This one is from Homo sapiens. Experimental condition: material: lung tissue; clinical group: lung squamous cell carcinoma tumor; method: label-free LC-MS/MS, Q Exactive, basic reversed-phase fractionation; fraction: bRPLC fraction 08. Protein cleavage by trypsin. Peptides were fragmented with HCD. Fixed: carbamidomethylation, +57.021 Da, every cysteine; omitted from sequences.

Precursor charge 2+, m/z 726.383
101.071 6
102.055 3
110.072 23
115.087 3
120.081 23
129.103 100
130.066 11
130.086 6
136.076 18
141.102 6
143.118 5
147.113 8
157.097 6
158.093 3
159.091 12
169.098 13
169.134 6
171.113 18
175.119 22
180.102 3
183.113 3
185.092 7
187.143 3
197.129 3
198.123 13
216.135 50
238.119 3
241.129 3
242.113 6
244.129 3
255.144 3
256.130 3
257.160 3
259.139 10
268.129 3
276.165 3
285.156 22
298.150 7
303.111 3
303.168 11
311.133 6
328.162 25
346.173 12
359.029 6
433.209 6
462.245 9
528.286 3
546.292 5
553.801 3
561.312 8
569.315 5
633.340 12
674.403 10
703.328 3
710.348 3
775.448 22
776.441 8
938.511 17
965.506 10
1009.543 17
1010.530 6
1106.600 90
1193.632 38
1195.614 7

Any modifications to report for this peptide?
Yes, the peptide has carbamylation on the N-terminus.

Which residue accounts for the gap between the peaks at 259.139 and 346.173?
Spacing 87.034 -> serine (S), residue mass 87.032.

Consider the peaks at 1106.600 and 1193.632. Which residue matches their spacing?
Taking the difference yields 87.032, in agreement with serine (S), residue mass 87.032.

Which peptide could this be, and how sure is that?
(carb)-SKSPAYTLVWTR (almost certain)

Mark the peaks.
y9 1106.60, int(KS) 216.14, y10 1193.63, b3-H2O 328.16, y1 175.12, y6 775.45, Imm-Y 136.08, y7 938.51, y8 1009.54, int(KS-H2O) 198.12, int(PA) 169.10, b3 346.17, Imm-W 159.09, y5 674.40, b2 259.14, y3 462.25, y4 561.31, int(SP) 185.09, int(SP-CO) 157.10, int(PAYT) 433.21, b2-NH3 242.11, int(PA-CO) 141.10, int(PAYTL) 546.29, int(SPA) 256.13, y2 276.17, int(SPA-H2O) 238.12, y9²⁺ 553.80, y1-NH3 158.09, b2-H2O 241.13

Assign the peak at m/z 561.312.
m/z 561.312 is labelled y4, which refers to the last 4 residues (VWTR), charge 1+.

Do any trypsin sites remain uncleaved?
It contains 1, located after K2.

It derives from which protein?
Basement membrane-specific heparan sulfate proteoglycan core protein (HSPG2, P98160), residues 1797 to 1808.

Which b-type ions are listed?
b2 and b3.